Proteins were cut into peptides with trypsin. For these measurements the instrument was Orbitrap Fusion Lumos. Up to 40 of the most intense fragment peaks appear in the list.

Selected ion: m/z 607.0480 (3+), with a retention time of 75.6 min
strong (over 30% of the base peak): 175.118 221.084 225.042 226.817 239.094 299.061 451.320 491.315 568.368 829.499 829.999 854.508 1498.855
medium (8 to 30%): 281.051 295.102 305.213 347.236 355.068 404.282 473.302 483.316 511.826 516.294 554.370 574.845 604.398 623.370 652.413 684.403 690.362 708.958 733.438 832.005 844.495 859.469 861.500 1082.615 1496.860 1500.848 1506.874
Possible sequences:
1) [TMTpro]-K[TMTpro]IDGIPALLDR - confident
PTMs: a TMTpro tag on the N-terminus and a TMTpro tag on K1 | Formula: C70[13C]14H145N17[15N]4O22 | Monoisotopic mass: 1818.1224 Da | Precursor error: -0.1 ppm | Explained intensity: 21% | Backbone bonds with an ion: 7 of 10 | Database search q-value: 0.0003
Interpreted peaks: y1+ = 175.118; y6+ = 684.403; y8+ = 854.508; y10+ = 1082.615; b3++ = 483.316; b4++ = 511.826; b5++ = 568.368; b7++ = 652.413; b8++ = 708.958; intact tag = 305.213